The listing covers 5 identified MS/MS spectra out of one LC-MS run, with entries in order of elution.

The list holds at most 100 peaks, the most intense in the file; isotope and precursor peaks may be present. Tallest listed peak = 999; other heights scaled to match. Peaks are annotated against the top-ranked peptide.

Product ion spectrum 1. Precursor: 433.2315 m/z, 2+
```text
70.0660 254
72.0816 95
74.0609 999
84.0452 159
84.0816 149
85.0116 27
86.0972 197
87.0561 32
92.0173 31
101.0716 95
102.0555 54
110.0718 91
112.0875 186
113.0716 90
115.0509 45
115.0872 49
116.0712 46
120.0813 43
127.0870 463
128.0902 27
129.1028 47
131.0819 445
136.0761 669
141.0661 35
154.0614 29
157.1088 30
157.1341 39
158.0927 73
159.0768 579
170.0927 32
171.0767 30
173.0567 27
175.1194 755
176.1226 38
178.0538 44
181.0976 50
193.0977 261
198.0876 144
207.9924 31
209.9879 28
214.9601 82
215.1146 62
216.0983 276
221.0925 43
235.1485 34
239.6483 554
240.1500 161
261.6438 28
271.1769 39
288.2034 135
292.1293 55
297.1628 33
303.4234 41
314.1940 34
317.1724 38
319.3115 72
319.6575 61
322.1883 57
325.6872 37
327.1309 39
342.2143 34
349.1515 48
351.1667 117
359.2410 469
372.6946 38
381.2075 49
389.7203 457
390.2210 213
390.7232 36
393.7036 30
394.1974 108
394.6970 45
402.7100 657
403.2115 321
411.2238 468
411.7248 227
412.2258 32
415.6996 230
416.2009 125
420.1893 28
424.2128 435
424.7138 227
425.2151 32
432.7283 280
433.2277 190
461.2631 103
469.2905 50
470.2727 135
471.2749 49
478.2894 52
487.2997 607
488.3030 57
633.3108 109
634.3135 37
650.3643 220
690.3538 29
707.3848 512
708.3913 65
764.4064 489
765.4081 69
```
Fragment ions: {"74.0609": "a1", "84.0452": "imm. Q-NH3", "86.0972": "imm. L/I", "87.0561": "GG-CO internal", "101.0716": "imm. Q", "112.0875": "imm. R-NH3", "115.0509": "GG internal", "131.0819": "a2", "136.0761": "imm. Y", "141.0661": "b2-H2O", "157.1088": "y1-H2O", "158.0927": "y1-NH3", "159.0768": "b2", "175.1194": "y1", "176.1226": "y1 iso1", "193.0977": "GY-CO internal", "198.0876": "b3-H2O", "216.0983": "b3", "221.0925": "GY internal", "271.1769": "y2-NH3", "288.2034": "y2", "292.1293": "YQ internal", "317.1724": "y5-NH3++", "325.6872": "y5++", "342.2143": "y3-NH3", "349.1515": "GYQ internal", "359.2410": "y3", "420.1893": "GYQA internal", "433.2277": "precursor++", "469.2905": "y4-H2O", "470.2727": "y4-NH3", "471.2749": "y4-NH3 iso1", "487.2997": "y4", "488.3030": "y4 iso1", "650.3643": "y5", "690.3538": "y6-NH3", "707.3848": "y6", "708.3913": "y6 iso1", "764.4064": "y7", "765.4081": "y7 iso1"}
First choice: TGGYQALR [0.99]
Mods: none
Chemical formula: C37H60N12O12
Protein: NADH-quinone oxidoreductase subunit F (nuoF, A0A0S4KT88)
Species: Candidatus Nitrospira
Measured neutral mass: 864.448 Da

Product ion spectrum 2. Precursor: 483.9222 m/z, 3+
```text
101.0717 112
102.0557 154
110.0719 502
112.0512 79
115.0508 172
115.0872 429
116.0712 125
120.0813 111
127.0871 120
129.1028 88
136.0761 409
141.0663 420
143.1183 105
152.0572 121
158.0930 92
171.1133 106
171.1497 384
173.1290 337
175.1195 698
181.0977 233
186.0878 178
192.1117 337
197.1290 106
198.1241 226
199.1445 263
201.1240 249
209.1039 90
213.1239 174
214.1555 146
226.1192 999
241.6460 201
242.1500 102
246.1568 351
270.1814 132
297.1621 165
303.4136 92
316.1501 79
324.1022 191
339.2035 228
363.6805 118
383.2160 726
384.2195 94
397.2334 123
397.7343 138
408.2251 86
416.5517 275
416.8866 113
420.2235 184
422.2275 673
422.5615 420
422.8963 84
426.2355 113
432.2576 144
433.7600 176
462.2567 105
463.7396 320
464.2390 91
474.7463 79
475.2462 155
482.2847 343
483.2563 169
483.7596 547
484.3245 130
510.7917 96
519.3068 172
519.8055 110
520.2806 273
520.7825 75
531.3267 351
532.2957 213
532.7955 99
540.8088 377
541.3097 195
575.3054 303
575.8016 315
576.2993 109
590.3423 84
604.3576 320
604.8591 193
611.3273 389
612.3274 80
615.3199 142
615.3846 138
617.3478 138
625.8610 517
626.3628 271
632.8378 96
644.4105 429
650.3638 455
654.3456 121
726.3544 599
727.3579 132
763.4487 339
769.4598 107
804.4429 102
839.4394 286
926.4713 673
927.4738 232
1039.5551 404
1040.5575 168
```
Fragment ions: {"101.0717": "imm. Q", "102.0557": "imm. E", "110.0719": "imm. H", "115.0508": "b2", "158.0930": "a3", "175.1195": "y1", "186.0878": "b3", "192.1117": "y3++", "226.1192": "GAP internal", "241.6460": "y4++", "242.1500": "y4++ iso1", "246.1568": "y2", "297.1621": "y5-H2O++", "316.1501": "SLD internal", "339.2035": "PQL internal", "363.6805": "y6++", "383.2160": "y3", "384.2195": "y3 iso1", "420.2235": "y7++", "422.2275": "y11+++", "422.5615": "y11+++ iso1", "422.8963": "y11+++ iso2", "426.2355": "PQLS internal", "463.7396": "y8++", "464.2390": "y8++ iso1", "482.2847": "y4", "520.2806": "y9++", "520.7825": "y9++ iso1", "575.3054": "y10-H2O++", "575.8016": "y10-NH3++", "576.2993": "y10-NH3++ iso1", "611.3273": "y5", "612.3274": "y5 iso1", "632.8378": "y11++", "654.3456": "PQLSLD internal", "726.3544": "y6", "727.3579": "y6 iso1", "926.4713": "y8", "927.4738": "y8 iso1", "1039.5551": "y9", "1040.5575": "y9 iso1"}
First choice: GGAPQLSLDEVHAR [0.99]
Mods: none
Chemical formula: C61H100N20O21
Protein: Putative Peptidase M (NITINOP_1162, A0A0S4KS37)
Species: Candidatus Nitrospira
Measured neutral mass: 1448.745 Da

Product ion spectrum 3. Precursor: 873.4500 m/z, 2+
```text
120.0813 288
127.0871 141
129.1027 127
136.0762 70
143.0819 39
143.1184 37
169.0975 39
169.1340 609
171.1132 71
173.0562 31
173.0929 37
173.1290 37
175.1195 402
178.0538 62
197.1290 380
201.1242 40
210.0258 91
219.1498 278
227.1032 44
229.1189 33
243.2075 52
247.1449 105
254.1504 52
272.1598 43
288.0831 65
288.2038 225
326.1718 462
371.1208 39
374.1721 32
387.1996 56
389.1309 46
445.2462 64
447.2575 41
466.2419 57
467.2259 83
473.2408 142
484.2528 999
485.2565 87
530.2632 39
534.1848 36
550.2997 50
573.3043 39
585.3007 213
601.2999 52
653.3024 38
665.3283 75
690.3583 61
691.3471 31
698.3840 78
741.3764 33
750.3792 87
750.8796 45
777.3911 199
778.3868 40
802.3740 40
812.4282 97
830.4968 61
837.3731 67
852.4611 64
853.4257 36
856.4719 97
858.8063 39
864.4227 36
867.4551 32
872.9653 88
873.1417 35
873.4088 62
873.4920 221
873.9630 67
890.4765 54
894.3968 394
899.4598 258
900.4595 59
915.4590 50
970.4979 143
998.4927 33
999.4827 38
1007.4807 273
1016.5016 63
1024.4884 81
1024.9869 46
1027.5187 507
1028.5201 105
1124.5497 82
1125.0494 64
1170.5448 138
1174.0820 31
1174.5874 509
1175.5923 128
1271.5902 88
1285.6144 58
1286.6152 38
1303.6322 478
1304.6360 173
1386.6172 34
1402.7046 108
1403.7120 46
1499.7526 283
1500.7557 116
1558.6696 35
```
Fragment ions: {"120.0813": "imm. F", "169.1340": "VP-CO internal", "175.1195": "y1", "197.1290": "VP internal", "201.1242": "VE-CO internal", "219.1498": "a2", "229.1189": "VE internal", "247.1449": "b2", "326.1718": "PVE internal", "387.1996": "y3", "466.2419": "y4-H2O", "467.2259": "y4-NH3", "473.2408": "PVEF internal", "484.2528": "y4", "485.2565": "y4 iso1", "530.2632": "PVEFG internal", "585.3007": "y5", "601.2999": "PVEFGA internal", "698.3840": "y6", "741.3764": "y14-H2O++", "750.3792": "y14++", "750.8796": "y14++ iso1", "812.4282": "y7", "899.4598": "y8", "900.4595": "y8 iso1", "970.4979": "y9", "1027.5187": "y10", "1028.5201": "y10 iso1", "1174.5874": "y11", "1175.5923": "y11 iso1", "1285.6144": "y12-H2O", "1286.6152": "y12-H2O iso1", "1303.6322": "y12", "1304.6360": "y12 iso1", "1402.7046": "y13", "1403.7120": "y13 iso1", "1499.7526": "y14", "1500.7557": "y14 iso1"}
First choice: FVPVEFGASNLTPPDR [0.99]
Mods: none
Chemical formula: C80H120N20O24
Protein: Multicopper oxidase (NITINOP_1014, A0A0S4KPR2)
Species: Candidatus Nitrospira
Measured neutral mass: 1744.885 Da

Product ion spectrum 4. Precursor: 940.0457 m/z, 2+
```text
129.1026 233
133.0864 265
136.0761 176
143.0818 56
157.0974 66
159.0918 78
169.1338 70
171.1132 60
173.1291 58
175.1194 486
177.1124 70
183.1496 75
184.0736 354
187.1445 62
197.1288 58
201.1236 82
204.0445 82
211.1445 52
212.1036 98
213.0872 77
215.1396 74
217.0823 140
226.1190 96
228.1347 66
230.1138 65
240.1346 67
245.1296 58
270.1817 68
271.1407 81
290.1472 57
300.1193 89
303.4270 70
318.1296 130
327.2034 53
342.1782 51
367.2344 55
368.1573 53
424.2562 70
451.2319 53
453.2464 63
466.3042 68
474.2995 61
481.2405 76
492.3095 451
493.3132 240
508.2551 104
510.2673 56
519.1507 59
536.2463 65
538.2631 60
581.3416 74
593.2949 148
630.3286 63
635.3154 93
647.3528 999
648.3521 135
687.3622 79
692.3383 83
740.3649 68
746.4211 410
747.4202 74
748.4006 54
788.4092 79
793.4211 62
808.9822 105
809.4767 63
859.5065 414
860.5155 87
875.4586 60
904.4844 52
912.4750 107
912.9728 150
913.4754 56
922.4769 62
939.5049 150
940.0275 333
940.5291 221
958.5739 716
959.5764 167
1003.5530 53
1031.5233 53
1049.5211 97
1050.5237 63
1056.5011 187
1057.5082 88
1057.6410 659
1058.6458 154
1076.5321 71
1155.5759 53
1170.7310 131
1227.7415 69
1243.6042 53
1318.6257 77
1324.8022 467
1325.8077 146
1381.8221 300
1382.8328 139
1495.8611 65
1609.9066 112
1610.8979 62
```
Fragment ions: {"129.1026": "a2", "157.0974": "b2", "169.1338": "VP-CO internal", "171.1132": "IG internal", "175.1194": "y1", "197.1288": "VP internal", "212.1036": "GPG internal", "228.1347": "IGG internal", "245.1296": "PF internal", "270.1817": "b3", "290.1472": "y2", "327.2034": "b4", "342.1782": "IGGN internal", "367.2344": "PGLV internal", "466.3042": "PGLVV internal", "481.2405": "b6-NH3", "538.2631": "b7-NH3", "630.3286": "y5-NH3", "635.3154": "b8-NH3", "647.3528": "y5", "648.3521": "y5 iso1", "692.3383": "b9-NH3", "746.4211": "y6", "747.4202": "y6 iso1", "859.5065": "y7", "860.5155": "y7 iso1", "904.4844": "b11-NH3", "958.5739": "y8", "959.5764": "y8 iso1", "1003.5530": "b12-NH3", "1057.6410": "y9", "1058.6458": "y9 iso1", "1170.7310": "y10", "1227.7415": "y11", "1324.8022": "y12", "1325.8077": "y12 iso1", "1381.8221": "y13", "1382.8328": "y13 iso1", "1495.8611": "y14", "1609.9066": "y16", "1610.8979": "y16 iso1"}
First choice: GVIGGNGPGLVVIVPFIDR [0.99]
Mods: none
Chemical formula: C87H143N23O23
Protein: Protein QmcA (NITINOP_1306, A0A0S4KSJ5)
Species: Candidatus Nitrospira
Measured neutral mass: 1878.077 Da

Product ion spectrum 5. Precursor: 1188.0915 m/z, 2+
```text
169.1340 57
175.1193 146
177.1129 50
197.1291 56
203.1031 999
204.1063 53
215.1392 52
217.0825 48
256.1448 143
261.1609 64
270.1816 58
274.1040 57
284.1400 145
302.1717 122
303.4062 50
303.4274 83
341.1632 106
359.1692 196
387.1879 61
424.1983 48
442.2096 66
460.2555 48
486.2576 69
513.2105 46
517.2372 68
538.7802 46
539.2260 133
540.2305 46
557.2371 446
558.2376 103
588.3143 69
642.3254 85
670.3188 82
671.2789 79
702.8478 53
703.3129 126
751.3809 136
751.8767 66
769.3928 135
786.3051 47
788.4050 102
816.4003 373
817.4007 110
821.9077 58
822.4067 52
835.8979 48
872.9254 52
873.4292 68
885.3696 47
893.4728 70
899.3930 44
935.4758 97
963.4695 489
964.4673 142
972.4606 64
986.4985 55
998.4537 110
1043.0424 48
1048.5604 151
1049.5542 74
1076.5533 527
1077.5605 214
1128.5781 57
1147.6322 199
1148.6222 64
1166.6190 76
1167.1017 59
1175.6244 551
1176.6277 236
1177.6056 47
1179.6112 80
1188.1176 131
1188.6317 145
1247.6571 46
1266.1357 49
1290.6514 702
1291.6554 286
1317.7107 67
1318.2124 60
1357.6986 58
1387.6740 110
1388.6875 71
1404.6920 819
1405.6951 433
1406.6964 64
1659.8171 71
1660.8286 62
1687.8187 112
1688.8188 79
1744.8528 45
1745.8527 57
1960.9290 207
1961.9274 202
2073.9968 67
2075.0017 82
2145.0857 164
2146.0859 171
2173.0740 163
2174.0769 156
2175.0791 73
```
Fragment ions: {"169.1340": "VP-CO internal", "197.1291": "VP internal", "203.1031": "y2", "204.1063": "y2 iso1", "217.0825": "TD internal", "256.1448": "PW-CO internal", "261.1609": "LF internal", "274.1040": "DGT internal", "284.1400": "PW internal", "302.1717": "y3", "341.1632": "PWG internal", "359.1692": "b3", "387.1879": "GTDI internal", "442.2096": "PWGT internal", "513.2105": "DNPW internal", "517.2372": "b5", "557.2371": "PWGTD internal", "558.2376": "PWGTD internal iso1", "588.3143": "b10++", "670.3188": "PWGTDI internal", "702.8478": "b12++", "703.3129": "b6", "751.3809": "b13++", "751.8767": "b13++ iso1", "788.4050": "a7", "816.4003": "b7", "817.4007": "b7 iso1", "835.8979": "b14-NH3++", "872.9254": "b15++", "873.4292": "b15++ iso1", "935.4758": "a8", "963.4695": "b8", "964.4673": "b8 iso1", "972.4606": "b17-NH3++", "1048.5604": "a9", "1076.5533": "b9", "1077.5605": "b9 iso1", "1147.6322": "a10", "1175.6244": "b10", "1176.6277": "b10 iso1", "1290.6514": "b11", "1291.6554": "b11 iso1", "1387.6740": "b12-NH3", "1388.6875": "b12-NH3 iso1", "1404.6920": "b12", "1405.6951": "b12 iso1", "1406.6964": "b12 iso2", "1687.8187": "b14", "1688.8188": "b14 iso1", "1744.8528": "b15", "1745.8527": "b15 iso1", "1960.9290": "b17", "1961.9274": "b17 iso1", "2073.9968": "b18", "2075.0017": "b18 iso1", "2145.0857": "a19", "2146.0859": "a19 iso1", "2173.0740": "b19", "2174.0769": "b19 iso1", "2175.0791": "b19 iso2"}
First choice: RSDGTWLFLVDNPWGTDIVPS [0.99]
Mods: none
Chemical formula: C109H159N27O33
Protein: SnoaL-like domain-containing protein (NITINOP_1168, A0A0S4KQV6)
Species: Candidatus Nitrospira
Measured neutral mass: 2374.168 Da

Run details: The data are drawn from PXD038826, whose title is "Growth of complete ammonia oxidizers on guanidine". This sample is of Candidatus Nitrospira inopinata origin. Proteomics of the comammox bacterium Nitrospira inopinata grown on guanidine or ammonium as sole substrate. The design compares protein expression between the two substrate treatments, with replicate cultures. The digesting enzyme was trypsin. Precursors were fragmented using HCD; instrument: Q Exactive HF.